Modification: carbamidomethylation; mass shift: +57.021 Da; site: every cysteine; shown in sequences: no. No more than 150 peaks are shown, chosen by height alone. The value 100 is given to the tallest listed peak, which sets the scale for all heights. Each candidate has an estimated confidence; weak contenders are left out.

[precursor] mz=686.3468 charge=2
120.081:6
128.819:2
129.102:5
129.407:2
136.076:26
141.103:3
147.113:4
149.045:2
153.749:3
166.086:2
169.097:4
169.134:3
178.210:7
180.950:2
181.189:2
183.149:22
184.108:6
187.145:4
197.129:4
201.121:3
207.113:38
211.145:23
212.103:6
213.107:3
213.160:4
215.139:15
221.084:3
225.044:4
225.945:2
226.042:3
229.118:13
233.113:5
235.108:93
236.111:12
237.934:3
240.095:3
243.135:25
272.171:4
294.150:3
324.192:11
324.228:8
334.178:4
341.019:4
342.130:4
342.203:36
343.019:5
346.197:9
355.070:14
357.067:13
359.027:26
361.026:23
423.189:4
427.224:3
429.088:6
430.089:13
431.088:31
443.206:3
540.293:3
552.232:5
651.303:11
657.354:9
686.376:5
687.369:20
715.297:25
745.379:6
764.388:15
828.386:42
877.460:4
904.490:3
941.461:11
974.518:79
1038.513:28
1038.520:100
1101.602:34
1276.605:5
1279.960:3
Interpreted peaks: 147.113 = y1, 294.150 = y2, 423.189 = y3, 552.232 = y4, 715.297 = y5, 828.386 = y6, 941.461 = y7, 1038.520 = y8, 235.108 = b2, 334.178 = b3, 129.102 = y1-H2O, 651.303 = y5-CH4SO, 764.388 = y6-CH4SO, 974.518 = y8-CH4SO, 207.113 = a2, 324.228 = internal-PLL, 745.379 = internal-PLLYEE, 136.076 = Y immonium, 236.111 = b2 M+1
Suggested sequence: YAVPLLYEEM(+15.99)K 0.99
Chemical formula: C64H98N12O19S | Theoretical neutral mass: 1370.6792 Da | Explained intensity: 49% | Cleavages seen: 9 of 10 | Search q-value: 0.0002 | Protein match: Ras GTPase-activating-like protein IQGAP1 (LOC113496366, A0A7E5VSN3) | Residues: 421-431 | Taxon: Trichoplusia ni | Neutral mass: 1370.679 Da | Residues the ladder does not order: Y1-A2

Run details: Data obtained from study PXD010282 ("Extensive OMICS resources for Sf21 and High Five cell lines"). Species in the dataset: Spodoptera frugiperda and Trichoplusia ni. Recorded for this sample: strain: High Five; material: cells; extract: tryptic peptides, high pH reversed-phase prefractionated; method: MaxQuant Andromeda peak list, HCD FTMS. Enzyme used for proteolysis: trypsin. Fragment peaks have been charge-reduced to 1+ wherever their charge could be determined.